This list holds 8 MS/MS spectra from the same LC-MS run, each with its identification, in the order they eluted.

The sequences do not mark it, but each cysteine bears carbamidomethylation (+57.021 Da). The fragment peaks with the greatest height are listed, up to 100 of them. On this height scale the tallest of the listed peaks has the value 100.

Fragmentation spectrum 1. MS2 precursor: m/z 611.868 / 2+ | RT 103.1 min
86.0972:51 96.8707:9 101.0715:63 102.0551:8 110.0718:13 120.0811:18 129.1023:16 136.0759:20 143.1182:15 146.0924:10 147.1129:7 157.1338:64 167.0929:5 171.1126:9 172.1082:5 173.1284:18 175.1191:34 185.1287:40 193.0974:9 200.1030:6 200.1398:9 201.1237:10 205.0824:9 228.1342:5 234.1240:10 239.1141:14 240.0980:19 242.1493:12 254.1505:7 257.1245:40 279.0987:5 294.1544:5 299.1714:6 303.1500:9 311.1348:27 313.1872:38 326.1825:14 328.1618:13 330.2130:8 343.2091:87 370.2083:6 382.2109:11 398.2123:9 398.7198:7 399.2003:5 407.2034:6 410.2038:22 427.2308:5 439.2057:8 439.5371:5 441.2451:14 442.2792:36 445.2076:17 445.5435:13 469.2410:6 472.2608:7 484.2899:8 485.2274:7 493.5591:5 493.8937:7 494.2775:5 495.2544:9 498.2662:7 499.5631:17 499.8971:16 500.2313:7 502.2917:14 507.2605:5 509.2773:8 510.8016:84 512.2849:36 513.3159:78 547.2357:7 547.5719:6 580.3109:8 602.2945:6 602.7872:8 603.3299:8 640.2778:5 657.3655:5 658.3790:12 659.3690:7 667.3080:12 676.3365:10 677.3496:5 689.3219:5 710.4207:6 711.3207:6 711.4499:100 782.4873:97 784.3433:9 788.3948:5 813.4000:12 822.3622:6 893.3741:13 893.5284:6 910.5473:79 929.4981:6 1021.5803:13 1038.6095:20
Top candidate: AIQQAVVAVPAR
Certainty: 99%
Fragment assignments: y7+ at 711.4499; y8+ at 782.4873; y3+ at 343.2091; y9+ at 910.5473; y5+ at 513.3159; a2+ at 157.1338; Q immonium at 101.0715; L/I immonium at 86.0972; int(QQ) at 257.1245; b2+ at 185.1287; b3+ at 313.1872; b5+ at 512.2849; y4+ at 442.2792; y1+ at 175.1191; y10+ at 1038.6095; int(AV-CO) at 143.1182; y3-NH3+ at 326.1825; b4+ at 441.2451; int(QQA) at 328.1618; y10-NH3+ at 1021.5803; int(IQ) at 242.1493; int(AV) at 171.1126; b5-NH3+ at 495.2544; a5+ at 484.2899; b7+ at 710.4207; int(QA) at 200.1030; int(IQQ) at 370.2083; int(QAV) at 299.1714; y9-NH3+ at 893.5284; int(QQAV) at 427.2308; int(QA-CO) at 172.1082; b5-H2O+ at 494.2775

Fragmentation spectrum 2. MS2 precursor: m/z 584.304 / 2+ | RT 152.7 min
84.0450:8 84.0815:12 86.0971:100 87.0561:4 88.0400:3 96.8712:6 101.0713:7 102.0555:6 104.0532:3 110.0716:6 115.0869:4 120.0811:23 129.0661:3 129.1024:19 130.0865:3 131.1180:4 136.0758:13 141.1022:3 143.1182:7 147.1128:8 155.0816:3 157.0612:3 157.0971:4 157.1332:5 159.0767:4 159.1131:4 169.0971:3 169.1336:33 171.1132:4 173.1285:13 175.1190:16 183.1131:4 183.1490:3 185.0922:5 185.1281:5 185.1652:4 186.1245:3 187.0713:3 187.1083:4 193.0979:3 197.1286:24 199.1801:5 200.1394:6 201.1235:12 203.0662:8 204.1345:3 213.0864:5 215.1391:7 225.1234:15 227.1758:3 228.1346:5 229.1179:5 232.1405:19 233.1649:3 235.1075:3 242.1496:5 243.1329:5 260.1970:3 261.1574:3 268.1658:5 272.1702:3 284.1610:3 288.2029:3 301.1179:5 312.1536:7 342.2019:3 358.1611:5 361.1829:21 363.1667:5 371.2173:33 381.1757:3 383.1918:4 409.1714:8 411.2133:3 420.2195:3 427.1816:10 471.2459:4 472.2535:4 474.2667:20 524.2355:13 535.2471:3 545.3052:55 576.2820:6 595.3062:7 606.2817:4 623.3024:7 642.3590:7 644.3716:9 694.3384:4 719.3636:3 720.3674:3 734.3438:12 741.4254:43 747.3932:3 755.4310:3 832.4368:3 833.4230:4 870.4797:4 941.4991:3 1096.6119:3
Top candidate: [Gln->pyro-Glu]-QLSDPVALEGR
Certainty: 99%
Fragment assignments: L/I immonium at 86.0971; y5+ at 545.3052; y7+ at 741.4254; y7++ at 371.2173; a2+ at 197.1286; y3+ at 361.1829; y4+ at 474.2667; y2+ at 232.1405; y1+ at 175.1190; b2+ at 225.1234; b5+ at 524.2355; int(LS-CO) at 173.1285; int(LS) at 201.1235; b4+ at 427.1816; y6+ at 644.3716; int(SD) at 203.0662; b4-H2O+ at 409.1714; a1+ at 84.0450; Q immonium at 101.0713; a6+ at 595.3062; b6+ at 623.3024; b3+ at 312.1536; int(LE-CO) at 215.1391; int(VA-CO) at 143.1182; E immonium at 102.0555; int(PVA) at 268.1658; int(DP-CO) at 185.0922; int(AL-CO) at 157.1332; int(DP) at 213.0864; int(LE) at 243.1329; int(AL) at 185.1281; int(DPVA) at 383.1918; b7+ at 694.3384; int(LS-H2O) at 183.1131; int(EG-CO) at 159.0767; b6-NH3+ at 606.2817; int(VA) at 171.1132; a3+ at 284.1610; y8-NH3++ at 420.2195; int(EG) at 187.0713; D immonium at 88.0400

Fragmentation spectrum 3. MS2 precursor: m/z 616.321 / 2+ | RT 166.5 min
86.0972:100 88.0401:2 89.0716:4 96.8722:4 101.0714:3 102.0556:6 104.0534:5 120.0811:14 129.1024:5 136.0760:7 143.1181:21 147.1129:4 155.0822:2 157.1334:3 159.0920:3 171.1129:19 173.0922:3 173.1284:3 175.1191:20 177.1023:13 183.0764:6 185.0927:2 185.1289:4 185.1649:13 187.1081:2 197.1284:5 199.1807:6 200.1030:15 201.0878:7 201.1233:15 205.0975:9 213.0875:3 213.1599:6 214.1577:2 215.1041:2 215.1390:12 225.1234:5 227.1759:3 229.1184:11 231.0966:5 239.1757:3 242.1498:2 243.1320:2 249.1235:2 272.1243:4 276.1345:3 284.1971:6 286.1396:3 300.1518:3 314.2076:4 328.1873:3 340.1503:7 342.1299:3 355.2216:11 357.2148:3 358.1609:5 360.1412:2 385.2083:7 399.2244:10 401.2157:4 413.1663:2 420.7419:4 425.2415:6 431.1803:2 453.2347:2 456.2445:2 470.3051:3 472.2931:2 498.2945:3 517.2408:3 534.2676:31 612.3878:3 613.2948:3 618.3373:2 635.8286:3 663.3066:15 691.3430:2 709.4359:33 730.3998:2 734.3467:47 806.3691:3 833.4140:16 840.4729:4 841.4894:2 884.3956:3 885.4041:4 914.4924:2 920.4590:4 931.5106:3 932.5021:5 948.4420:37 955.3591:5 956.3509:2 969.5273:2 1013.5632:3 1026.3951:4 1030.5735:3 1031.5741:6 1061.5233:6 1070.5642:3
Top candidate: GLIDVAEPFDR
Certainty: 99%
Fragment assignments: L/I immonium at 86.0972; y6+ at 734.3467; y8+ at 948.4420; y4+ at 534.2676; a2+ at 143.1181; y1+ at 175.1191; b2+ at 171.1129; y7+ at 833.4140; int(ID-CO) at 201.1233; y5+ at 663.3066; F immonium at 120.0811; int(ID) at 229.1184; b4+ at 399.2244; int(AE) at 201.0878; E immonium at 102.0556; b3+ at 284.1971; int(AE-H2O) at 183.0764; y9+ at 1061.5233; int(LI-CO) at 199.1807; b5+ at 498.2945; y4-NH3+ at 517.2408; int(AE-CO) at 173.0922; int(LI) at 227.1759; int(DVA) at 286.1396; int(IDV) at 328.1873; int(DV-CO) at 187.1081; int(DV) at 215.1041; D immonium at 88.0401

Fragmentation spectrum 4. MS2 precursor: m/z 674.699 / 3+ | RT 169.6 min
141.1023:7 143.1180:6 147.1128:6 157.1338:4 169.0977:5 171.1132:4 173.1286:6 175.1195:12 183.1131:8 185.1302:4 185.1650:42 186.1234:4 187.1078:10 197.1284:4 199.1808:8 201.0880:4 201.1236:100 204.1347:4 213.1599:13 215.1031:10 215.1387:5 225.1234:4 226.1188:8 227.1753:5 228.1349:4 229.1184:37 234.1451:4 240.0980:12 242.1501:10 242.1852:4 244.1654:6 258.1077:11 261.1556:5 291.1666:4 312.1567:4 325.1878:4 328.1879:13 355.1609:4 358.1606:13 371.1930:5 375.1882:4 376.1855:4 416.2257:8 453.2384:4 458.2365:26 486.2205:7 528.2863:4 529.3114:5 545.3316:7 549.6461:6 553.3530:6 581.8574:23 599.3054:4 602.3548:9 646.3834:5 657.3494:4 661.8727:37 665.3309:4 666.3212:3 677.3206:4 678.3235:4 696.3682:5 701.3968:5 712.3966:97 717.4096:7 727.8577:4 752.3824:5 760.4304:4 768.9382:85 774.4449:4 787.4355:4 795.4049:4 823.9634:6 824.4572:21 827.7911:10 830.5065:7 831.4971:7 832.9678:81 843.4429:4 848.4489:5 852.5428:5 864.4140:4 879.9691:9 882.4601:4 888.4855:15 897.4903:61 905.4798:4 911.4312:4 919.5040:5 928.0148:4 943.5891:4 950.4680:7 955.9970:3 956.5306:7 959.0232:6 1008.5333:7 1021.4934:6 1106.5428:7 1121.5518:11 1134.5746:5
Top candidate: DLEQLTCGPRPLLIGPSR
Certainty: 99%
Fragment assignments: a2+ at 201.1236; y13++ at 712.3966; y14++ at 768.9382; y15++ at 832.9678; y16++ at 897.4903; b2+ at 229.1184; y12++ at 661.8727; y11++ at 581.8574; y15-NH3++ at 824.4572; y16-H2O++ at 888.4855; b3+ at 358.1606; y1+ at 175.1195; int(EQ-H2O) at 240.0980; int(EQ) at 258.1077; int(QL) at 242.1501; int(LL-CO) at 199.1808; y4+ at 416.2257; b4+ at 486.2205; int(IG-CO) at 143.1180; y15-H2O++ at 823.9634; int(LL) at 227.1753; int(LT) at 215.1387; int(LEQ) at 371.1930; y5+ at 529.3114; b5+ at 599.3054; int(IG) at 171.1132; int(LT-H2O) at 197.1284; y14-NH3++ at 760.4304

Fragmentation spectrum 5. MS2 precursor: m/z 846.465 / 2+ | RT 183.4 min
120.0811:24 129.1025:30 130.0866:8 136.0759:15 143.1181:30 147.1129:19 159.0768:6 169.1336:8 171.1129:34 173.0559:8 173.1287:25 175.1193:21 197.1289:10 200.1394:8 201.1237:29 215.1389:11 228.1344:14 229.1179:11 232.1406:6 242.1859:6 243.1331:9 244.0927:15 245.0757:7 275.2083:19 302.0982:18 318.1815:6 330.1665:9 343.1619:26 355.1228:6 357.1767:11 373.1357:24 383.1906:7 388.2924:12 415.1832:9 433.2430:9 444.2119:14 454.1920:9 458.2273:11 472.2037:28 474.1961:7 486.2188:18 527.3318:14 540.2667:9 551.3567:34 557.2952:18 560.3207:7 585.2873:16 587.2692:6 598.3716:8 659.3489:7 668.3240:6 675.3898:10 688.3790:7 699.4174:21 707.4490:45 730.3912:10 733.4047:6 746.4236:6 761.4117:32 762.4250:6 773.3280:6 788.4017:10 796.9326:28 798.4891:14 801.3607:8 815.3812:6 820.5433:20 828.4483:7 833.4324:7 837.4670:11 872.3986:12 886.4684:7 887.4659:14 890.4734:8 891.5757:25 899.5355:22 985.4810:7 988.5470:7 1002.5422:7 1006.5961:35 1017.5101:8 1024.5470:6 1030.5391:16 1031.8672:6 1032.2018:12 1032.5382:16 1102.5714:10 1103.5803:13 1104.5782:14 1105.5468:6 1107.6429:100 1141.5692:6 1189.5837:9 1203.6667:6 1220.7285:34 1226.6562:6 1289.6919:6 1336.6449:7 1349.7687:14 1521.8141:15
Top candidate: VAGDEITDAIGVYLKK
Certainty: 99%
Fragment assignments: y10+ at 1107.6429; y6+ at 707.4490; y9+ at 1006.5961; b2+ at 171.1129; y4+ at 551.3567; y11+ at 1220.7285; y14++ at 761.4117; a2+ at 143.1181; y1-H2O+ at 129.1025; y15++ at 796.9326; b5+ at 472.2037; b4+ at 343.1619; y8+ at 891.5757; int(AGDE) at 373.1357; y1+ at 147.1129; y2+ at 275.2083; a6+ at 557.2952; int(GDE) at 302.0982; b6+ at 585.2873; Y immonium at 136.0759; y14+ at 1521.8141; int(AGD) at 244.0927; b3+ at 228.1344; y12+ at 1349.7687; a5+ at 444.2119; b9+ at 872.3986; y3+ at 388.2924; int(DAIG) at 357.1767; precursor-H2O++ at 837.4670; int(IT) at 215.1389; y12++ at 675.3898; int(IT-H2O) at 197.1289; int(GDEI) at 415.1832; int(IGVY) at 433.2430; int(ITD) at 330.1665; int(EI) at 243.1331; b5-H2O+ at 454.1920; a3+ at 200.1394; int(GD) at 173.0559; y1-NH3+ at 130.0866; b8+ at 801.3607; b10+ at 985.4810; int(DE) at 245.0757; b7-H2O+ at 668.3240; int(LK) at 242.1859; b12+ at 1141.5692

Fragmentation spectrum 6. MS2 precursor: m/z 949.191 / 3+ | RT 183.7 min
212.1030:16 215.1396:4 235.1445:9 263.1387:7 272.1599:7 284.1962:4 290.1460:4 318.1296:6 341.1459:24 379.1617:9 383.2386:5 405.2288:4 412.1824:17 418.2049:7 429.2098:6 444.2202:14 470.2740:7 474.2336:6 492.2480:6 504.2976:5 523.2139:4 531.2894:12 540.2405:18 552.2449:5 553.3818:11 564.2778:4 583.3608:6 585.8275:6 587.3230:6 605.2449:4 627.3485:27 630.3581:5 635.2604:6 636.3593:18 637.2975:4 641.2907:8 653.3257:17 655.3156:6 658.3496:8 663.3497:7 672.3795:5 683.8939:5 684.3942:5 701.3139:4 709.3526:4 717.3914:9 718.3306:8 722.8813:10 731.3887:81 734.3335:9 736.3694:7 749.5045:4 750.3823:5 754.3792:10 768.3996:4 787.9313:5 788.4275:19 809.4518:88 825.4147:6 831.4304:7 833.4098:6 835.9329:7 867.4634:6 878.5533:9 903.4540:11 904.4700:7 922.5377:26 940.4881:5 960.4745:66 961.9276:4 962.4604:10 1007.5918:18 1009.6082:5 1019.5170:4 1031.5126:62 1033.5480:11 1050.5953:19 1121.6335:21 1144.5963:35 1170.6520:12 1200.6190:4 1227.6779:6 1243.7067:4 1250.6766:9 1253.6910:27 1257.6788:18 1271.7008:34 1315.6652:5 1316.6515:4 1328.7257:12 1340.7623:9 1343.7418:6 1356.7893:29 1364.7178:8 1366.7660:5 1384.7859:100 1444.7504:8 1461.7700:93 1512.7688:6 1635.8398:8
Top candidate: GLLLRPVEEYTIPNEAQLPELSHVK
Certainty: 99%
Fragment assignments: b12+ at 1384.7859; y13+ at 1461.7700; y7+ at 809.4518; y13++ at 731.3887; b11+ at 1271.7008; a12+ at 1356.7893; b11-H2O+ at 1253.6910; b11-H2O++ at 627.3485; y8+ at 922.5377; int(PNE) at 341.1459; y10+ at 1121.6335; y9+ at 1050.5953; int(PNEAQ) at 540.2405; b11++ at 636.3593; b9+ at 1007.5918; int(PNEAQL) at 653.3257; int(PNEA) at 412.1824; int(PN) at 212.1030; b10+ at 1170.6520; b5+ at 553.3818; y13-NH3++ at 722.8813; b8+ at 878.5533; y11+ at 1250.6766; y13-NH3+ at 1444.7504; y12+ at 1364.7178; int(PELSHV) at 663.3497; y4+ at 470.2740; b10++ at 585.8275; y5+ at 583.3608; b12-H2O++ isotope at 684.3942; b12-H2O+ at 1366.7660; b12-H2O++ at 683.8939; y14++ at 787.9313; y3+ at 383.2386; b9++ at 504.2976; y7++ at 405.2288; int(TI) at 215.1396; int(PELSH) at 564.2778; a11+ at 1243.7067; b7+ at 749.5045; b3+ at 284.1962

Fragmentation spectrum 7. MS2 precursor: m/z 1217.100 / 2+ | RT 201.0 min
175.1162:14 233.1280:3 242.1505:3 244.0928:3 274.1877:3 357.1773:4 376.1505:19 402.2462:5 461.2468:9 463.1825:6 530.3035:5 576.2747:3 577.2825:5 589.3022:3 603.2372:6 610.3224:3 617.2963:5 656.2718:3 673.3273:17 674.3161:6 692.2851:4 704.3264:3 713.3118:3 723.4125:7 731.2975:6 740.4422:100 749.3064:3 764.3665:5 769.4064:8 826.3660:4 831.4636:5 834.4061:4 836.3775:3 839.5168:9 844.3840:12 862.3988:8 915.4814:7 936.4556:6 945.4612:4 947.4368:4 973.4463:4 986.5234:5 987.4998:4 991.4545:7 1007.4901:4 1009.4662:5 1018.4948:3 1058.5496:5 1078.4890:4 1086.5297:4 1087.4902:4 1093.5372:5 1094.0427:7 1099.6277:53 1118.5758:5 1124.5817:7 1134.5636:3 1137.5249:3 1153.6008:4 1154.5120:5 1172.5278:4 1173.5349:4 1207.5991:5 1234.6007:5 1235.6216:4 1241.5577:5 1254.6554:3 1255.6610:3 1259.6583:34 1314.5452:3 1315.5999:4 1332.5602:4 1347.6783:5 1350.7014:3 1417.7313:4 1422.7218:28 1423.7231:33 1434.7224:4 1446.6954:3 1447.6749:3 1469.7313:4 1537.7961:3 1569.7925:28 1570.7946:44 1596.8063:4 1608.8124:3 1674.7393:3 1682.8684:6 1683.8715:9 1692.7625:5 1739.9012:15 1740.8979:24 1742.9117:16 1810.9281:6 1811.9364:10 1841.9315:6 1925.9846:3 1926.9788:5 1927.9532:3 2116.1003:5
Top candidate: DQIQM[Oxidation]VQQVLTM[Oxidation]APQISDDLK
Certainty: 90%
Fragment assignments: y8+ at 915.4814; y5+ at 577.2825; y12+ at 1347.6783; y11+ at 1234.6007; y9+ at 986.5234; b9+ at 1086.5297; b3+ at 357.1773; b12+ at 1447.6749; b2+ at 244.0928

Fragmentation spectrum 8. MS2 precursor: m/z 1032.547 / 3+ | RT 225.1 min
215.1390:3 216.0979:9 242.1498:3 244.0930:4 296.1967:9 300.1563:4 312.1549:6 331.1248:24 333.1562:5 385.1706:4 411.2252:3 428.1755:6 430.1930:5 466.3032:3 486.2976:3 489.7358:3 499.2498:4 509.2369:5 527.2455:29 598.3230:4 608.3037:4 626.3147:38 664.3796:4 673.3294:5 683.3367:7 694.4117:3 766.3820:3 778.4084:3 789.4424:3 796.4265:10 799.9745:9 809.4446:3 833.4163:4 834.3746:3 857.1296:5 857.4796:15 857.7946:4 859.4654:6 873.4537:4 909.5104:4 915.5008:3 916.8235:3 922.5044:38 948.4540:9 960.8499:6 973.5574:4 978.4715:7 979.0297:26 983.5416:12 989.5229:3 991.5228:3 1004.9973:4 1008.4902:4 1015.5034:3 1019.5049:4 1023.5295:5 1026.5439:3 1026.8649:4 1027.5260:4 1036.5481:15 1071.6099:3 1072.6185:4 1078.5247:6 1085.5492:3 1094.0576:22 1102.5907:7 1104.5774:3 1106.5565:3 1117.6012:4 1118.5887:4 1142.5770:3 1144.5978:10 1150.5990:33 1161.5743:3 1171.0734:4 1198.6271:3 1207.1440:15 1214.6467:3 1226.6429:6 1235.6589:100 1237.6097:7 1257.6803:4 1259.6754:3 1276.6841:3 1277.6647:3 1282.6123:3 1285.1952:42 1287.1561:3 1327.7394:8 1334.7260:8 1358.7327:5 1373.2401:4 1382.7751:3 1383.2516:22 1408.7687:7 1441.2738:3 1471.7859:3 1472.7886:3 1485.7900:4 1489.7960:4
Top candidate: SGADPVVGLLDDGADDVLRKPFGLEELAAR
Certainty: 90%
Fragment assignments: y23++ at 1235.6589; y24++ at 1285.1952; b7+ at 626.3147; y21++ at 1150.5990; b6+ at 527.2455; y18++ at 979.0297; b4+ at 331.1248; y26++ at 1383.2516; y20++ at 1094.0576; y19++ at 1036.5481; y22++ at 1207.1440; y15++ at 857.4796; b9+ at 796.4265; y14++ at 799.9745; int(PVV) at 296.1967; b3+ at 216.0979; y25++ at 1334.7260; y10+ at 1102.5907; b8+ at 683.3367; b5+ at 428.1755; int(DPV) at 312.1549; y23-H2O++ at 1226.6429; y27+++ at 960.8499; b6-H2O+ at 509.2369; b10+ at 909.5104; y19-H2O++ at 1027.5260; a6+ at 499.2498; int(GLE) at 300.1563; a7+ at 598.3230; int(GAD) at 244.0930; b7-H2O+ at 608.3037; precursor-NH3+++ at 1026.8649; int(PVVGL) at 466.3032; y24-NH3++ at 1276.6841; y22-NH3++ at 1198.6271; y10-NH3+ at 1085.5492; precursor-H2O+++ at 1026.5439; int(DPVV) at 411.2252; b9-H2O+ at 778.4084

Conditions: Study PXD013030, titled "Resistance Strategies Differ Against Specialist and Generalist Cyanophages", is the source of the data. Sample conditions: organism: Synechococcus; treatment: cyanophage infection. Peptides were produced with trypsin as the protease. Recorded with HCD fragmentation (instrument: Q Exactive).